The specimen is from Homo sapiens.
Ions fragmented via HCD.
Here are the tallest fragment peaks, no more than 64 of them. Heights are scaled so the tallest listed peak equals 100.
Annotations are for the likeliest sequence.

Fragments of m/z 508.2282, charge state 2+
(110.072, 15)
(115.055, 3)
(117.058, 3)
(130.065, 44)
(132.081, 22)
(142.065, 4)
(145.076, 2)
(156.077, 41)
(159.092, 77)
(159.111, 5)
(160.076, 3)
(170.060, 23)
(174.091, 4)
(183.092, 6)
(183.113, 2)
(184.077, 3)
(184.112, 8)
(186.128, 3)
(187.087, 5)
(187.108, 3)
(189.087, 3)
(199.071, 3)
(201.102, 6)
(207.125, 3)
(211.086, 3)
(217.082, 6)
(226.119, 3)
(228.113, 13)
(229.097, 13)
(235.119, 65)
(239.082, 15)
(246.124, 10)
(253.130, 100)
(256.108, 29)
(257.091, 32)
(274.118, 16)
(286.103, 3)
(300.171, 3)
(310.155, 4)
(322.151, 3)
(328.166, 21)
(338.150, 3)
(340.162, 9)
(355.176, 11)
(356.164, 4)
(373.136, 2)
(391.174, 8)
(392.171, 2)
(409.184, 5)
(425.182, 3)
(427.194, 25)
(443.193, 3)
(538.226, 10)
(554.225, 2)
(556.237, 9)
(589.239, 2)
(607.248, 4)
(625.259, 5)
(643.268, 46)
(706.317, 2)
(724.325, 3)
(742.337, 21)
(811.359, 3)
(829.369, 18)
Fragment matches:
* 110.072 = immonium H
* 156.077 = y1
* 159.092 = immonium W
* 187.108 = SV internal
* 189.087 = SE-CO internal
* 199.071 = SE-H2O internal
* 217.082 = SE internal
* 235.119 = y2-H2O
* 246.124 = a2
* 253.130 = y2
* 256.108 = b2-H2O
* 274.118 = b2
* 322.151 = y3-H2O
* 340.162 = y3
* 355.176 = b3-H2O
* 409.184 = y4-H2O
* 427.194 = y4
* 538.226 = y5-H2O
* 556.237 = y5
* 625.259 = y6-H2O
* 643.268 = y6
* 724.325 = y7-H2O
* 742.337 = y7
* 811.359 = y8-H2O
* 829.369 = y8
First choice: WSVSESSPH
P(correct): 99%
Formula: C44H62N12O16 | Precursor error: +1.2 ppm | Measured neutral mass: 1014.442 Da